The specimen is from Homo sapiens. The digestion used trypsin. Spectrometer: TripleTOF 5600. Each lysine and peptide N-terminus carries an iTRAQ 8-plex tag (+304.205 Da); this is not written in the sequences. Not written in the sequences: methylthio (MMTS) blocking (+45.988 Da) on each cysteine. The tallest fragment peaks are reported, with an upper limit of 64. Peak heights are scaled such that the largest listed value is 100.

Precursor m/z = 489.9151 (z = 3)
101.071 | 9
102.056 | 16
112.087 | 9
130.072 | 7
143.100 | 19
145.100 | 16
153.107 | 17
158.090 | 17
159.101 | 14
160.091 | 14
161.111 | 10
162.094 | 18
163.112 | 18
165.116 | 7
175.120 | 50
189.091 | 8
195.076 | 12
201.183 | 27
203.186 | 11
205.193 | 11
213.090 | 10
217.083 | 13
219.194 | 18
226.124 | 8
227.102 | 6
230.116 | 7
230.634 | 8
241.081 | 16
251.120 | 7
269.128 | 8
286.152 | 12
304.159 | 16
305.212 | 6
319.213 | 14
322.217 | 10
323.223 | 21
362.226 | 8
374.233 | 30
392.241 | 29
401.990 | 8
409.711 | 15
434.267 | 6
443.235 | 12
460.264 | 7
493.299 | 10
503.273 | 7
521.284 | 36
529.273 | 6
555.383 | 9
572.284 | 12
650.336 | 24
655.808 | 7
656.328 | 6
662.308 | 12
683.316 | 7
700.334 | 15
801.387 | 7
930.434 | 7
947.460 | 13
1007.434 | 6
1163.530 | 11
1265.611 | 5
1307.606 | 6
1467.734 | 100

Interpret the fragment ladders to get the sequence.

A precursor at m/z 489.9151 with charge 3+ means a neutral mass of 1466.723 Da.

y-ion series, C-terminus onward, starting at 19.018 (water plus a proton):
y1 175.120: +156.102 = R
y2 304.159: +129.039 = E
y3 460.264: +156.105 = R
y 947.460: +487.196 = a gap, left open
The gap from the last y ion to the whole peptide (MH+) is 520.27, which corresponds to a mass that would fit D + T, or E + S, after taking off the terminal +304.21

b ions in order from the N-terminus, measured from a proton (1.007):
b1 392.241: +391.234 = S with the terminal +304.21
b2 521.284: +129.043 = E
b3 650.336: +129.052 = E

Between the cleavages of b 650.336 and y 460.264, by the precursor mass: 358.14 = a gap, left open

The steps fix SEE(358.14 Da)RER, where a mass stands for residues that they leave open.

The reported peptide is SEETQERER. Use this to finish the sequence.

TQE accounts for the 358.14 gap (calc. 358.149).
Peptide mass: 1466.727 Da (calculated).

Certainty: confident
Identified fragments:
ion	m/z
Q immonium	101.071
E immonium	102.056
R-NH3 immonium	112.087
y1-NH3	158.090
y1	175.120
y3^2	230.634
y2-H2O	286.152
y2	304.159
intact tag	305.212
b1	392.241
y6^2	409.711
y3-NH3	443.235
y3	460.264
a2	493.299
b2-H2O	503.273
b2	521.284
y4-NH3	572.284
b3	650.336
y5-NH3	700.334
y6-NH3	801.387
y7-NH3	930.434
y7	947.460
prec	1467.734